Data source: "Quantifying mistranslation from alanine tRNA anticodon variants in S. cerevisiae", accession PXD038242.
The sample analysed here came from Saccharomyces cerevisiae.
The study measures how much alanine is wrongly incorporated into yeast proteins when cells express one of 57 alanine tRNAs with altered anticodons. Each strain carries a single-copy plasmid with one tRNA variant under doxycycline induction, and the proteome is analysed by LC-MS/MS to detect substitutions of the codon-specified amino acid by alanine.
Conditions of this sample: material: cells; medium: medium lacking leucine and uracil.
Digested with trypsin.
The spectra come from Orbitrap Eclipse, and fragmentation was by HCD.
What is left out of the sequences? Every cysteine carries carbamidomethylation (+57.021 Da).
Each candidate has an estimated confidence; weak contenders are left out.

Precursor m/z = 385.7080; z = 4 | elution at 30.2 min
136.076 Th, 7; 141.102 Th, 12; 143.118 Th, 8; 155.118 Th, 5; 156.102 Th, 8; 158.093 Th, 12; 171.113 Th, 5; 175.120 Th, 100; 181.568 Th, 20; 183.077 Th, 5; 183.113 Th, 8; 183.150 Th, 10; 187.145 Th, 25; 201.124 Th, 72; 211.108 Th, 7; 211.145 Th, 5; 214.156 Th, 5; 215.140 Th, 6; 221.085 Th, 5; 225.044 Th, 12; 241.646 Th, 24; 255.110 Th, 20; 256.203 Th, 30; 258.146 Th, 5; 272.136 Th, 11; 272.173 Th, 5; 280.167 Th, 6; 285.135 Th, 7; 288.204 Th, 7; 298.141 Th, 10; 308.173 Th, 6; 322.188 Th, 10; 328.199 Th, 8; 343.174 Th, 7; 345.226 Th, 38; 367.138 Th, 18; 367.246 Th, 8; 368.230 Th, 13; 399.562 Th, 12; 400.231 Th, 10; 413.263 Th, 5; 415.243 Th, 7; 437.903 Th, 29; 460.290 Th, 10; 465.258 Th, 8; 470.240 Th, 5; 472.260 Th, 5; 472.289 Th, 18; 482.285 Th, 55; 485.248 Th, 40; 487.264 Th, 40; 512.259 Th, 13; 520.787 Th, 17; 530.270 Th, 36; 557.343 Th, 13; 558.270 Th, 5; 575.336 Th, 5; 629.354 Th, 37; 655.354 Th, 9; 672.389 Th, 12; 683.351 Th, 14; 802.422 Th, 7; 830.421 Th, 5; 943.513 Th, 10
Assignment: DLDRPGSK[Acetyl]FHK[Acetyl]R
How sure: 0.90
Modifications: acetylation on K8 and acetylation on K11
Elemental formula: C67H106N22O20
Calculated mass: 1538.7954 Da
Precursor mass error: +4.9 ppm
Bond coverage: 9 of 11
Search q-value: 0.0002
Protein: Large ribosomal subunit protein uL3 (RPL3, P14126)
Location: 59-70
Precursor neutral mass: 1538.803 Da
Annotated peaks:
143.118  imm K(ac)
158.093  y_1-NH3
175.120  y_1
201.124  a_2
211.108  b_2-H2O
241.646  y_3^2+
258.146  internal-SK[Acetyl]
272.136  internal-DR
285.135  internal-FH
308.173  internal-HK[Acetyl]
328.199  y_2-NH3
345.226  y_2
399.562  y_9^3+
400.231  y_5^2+
437.903  y_10^3+
465.258  y_3-NH3
472.260  y_7^2+
482.285  y_3
520.787  y_8^2+
629.354  y_4
683.351  b_11^2+
943.513  y_7